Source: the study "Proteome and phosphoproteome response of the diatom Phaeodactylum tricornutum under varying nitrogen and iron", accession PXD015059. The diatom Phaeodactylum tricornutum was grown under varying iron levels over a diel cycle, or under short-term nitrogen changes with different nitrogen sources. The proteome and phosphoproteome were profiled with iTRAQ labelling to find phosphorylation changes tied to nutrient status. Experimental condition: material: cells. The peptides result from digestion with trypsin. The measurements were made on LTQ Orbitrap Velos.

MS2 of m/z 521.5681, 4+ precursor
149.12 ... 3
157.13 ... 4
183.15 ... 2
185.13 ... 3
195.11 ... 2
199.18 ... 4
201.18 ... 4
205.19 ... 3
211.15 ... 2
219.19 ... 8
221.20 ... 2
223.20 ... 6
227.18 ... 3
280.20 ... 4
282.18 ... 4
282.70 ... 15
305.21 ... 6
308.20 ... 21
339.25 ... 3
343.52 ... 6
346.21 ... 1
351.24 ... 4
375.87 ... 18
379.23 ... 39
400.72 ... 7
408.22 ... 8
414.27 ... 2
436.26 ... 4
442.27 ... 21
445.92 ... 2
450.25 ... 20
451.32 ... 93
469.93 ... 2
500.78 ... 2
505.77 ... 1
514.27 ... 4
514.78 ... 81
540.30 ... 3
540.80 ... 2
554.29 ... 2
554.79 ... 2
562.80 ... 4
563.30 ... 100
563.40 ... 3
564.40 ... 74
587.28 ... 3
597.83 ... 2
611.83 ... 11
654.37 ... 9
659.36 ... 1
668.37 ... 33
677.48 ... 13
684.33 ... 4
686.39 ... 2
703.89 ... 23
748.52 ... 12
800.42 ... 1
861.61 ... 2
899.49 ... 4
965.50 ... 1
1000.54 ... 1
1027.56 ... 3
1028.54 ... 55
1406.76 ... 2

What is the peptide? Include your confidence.
[iTRAQ8plex]-HPFNVEPPLAILK[iTRAQ8plex]
P(correct): 99%

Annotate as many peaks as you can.
y1 451.32 | y2 564.40 | y2(2+) 282.70 | y3 677.48 | y3(2+) 339.25 | y4 748.52 | y5 861.61 | b1 442.27 | b3 686.39 | b4 800.42 | b4(2+) 400.72 | b5 899.49 | b5(2+) 450.25 | b6 1028.54 | b6(2+) 514.78 | b7(2+) 563.30 | b8(2+) 611.83 | b9(2+) 668.37 | b10 1406.76 | b10(2+) 703.89 | b6-18(2+) 505.77 | b7-18(2+) 554.29 | b7-17(2+) 554.79 | b9-18(2+) 659.36 | a1 414.27 | int. LA-28 157.13 | int. PL-28 183.15 | int. LA 185.13 | int. PP 195.11 | int. IL-28 199.18 | int. PL 211.15 | int. IL 227.18 | int. PLA 282.18 | int. PPL 308.20 | int. PPLA 379.23 | int. PFNVE 587.28 | int. PFNVEP 684.33 | cleaved tag 305.21

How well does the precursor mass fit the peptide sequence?
The error is -0.9 ppm, given a calculated m/z of 521.5686.

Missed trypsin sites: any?
No site was missed.

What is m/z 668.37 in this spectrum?
m/z: 668.37 | Ion: b9(2+) | Description: the first 9 residues (HPFNVEPPL), charge 2+

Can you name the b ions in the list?
b1, b3, b4, b5, b6, b7, b8, b9 and b10.